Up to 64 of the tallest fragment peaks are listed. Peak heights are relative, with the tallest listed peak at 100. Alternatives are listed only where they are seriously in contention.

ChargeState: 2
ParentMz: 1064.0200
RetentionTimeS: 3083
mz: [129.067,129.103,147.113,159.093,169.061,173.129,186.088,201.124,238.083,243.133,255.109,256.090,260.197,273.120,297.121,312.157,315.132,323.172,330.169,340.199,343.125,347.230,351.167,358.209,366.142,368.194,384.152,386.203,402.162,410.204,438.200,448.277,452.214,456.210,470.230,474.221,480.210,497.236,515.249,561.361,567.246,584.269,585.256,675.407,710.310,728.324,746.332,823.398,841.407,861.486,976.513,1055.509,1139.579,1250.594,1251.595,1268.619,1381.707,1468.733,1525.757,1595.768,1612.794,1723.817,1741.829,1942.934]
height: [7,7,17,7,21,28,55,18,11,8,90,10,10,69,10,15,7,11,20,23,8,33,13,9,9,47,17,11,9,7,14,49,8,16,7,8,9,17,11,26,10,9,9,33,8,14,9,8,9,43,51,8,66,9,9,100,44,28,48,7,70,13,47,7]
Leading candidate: GQSIESGSIEYDWNLTSLK
Certainty: 0.99
Chemical formula: C93H143N23O34; Theoretical neutral mass: 2126.0168 Da; Share of listed intensity explained: 84%; Bond coverage: 17 of 18; From protein: Calreticulin-3 (CALR3, Q96L12); Location: 188-206; Species: Homo sapiens
Peak labels: 129.103 y1-H2O | 147.113 y1 | 159.093 immonium W | 169.061 b2-NH3 | 173.129 internal SI-CO | 186.088 b2 | 201.124 internal SI | 243.133 internal IE | 255.109 b3-H2O | 256.090 b3-NH3 | 260.197 y2 | 273.120 b3 | 312.157 internal SIE-H2O | 330.169 internal SIE | 347.230 y3 | 358.209 a4 | 368.194 b4-H2O | 386.203 b4 | 448.277 y4 | 497.236 b5-H2O | 515.249 b5 | 561.361 y5 | 584.269 b6-H2O | 585.256 b6-NH3 | 675.407 y6 | 728.324 b8-H2O | 746.332 b8 | 841.407 b9-H2O | 861.486 y7 | 976.513 y8 | 1055.509 p-NH3++ | 1139.579 y9 | 1251.595 y10-NH3 | 1268.619 y10 | 1381.707 y11 | 1468.733 y12 | 1525.757 y13 | 1595.768 y14-NH3 | 1612.794 y14 | 1723.817 y15-H2O | 1741.829 y15

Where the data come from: The sample under study is from Homo sapiens. Ions fragmented via HCD.